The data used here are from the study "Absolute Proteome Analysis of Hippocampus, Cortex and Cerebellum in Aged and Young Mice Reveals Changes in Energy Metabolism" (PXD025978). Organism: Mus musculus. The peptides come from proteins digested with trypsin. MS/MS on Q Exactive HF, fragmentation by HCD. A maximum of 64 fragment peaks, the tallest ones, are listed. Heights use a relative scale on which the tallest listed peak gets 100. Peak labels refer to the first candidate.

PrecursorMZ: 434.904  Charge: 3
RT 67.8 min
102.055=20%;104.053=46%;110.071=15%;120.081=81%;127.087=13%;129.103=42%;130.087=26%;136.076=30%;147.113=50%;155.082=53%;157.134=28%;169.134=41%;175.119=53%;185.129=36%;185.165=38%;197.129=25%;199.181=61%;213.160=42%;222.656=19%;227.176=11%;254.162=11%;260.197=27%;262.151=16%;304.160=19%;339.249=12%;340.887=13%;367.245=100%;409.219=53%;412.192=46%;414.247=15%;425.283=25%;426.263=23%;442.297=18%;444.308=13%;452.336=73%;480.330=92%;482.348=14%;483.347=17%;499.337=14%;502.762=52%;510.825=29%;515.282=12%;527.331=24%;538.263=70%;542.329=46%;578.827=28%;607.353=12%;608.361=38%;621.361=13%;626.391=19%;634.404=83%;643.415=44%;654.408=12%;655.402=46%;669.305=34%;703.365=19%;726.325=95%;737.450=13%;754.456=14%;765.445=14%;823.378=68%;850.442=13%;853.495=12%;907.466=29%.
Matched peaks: y1 = 175.119, y2 = 262.151, y3 = 409.219, y4 = 538.263, y5 = 669.305, y6 = 726.325, y7 = 823.378, y7²⁺ = 412.192, b2 = 254.162, b3 = 367.245, b4 = 480.330, b6 = 634.404, b7 = 765.445, a3 = 339.249, a4 = 452.336, a7 = 737.450, int. PG-CO = 127.087, int. PG = 155.082, int. II-CO = 199.181, int. II = 227.176, E immonium = 102.055, M immonium = 104.053, F immonium = 120.081
What it could be:
  RPIIPGMEFSR [near certain, 99%]
Modifications: none; Formula: C58H95N17O15S; Monoisotopic mass: 1301.6914 Da; Matched intensity: 52%; Observed mass: 1301.690 Da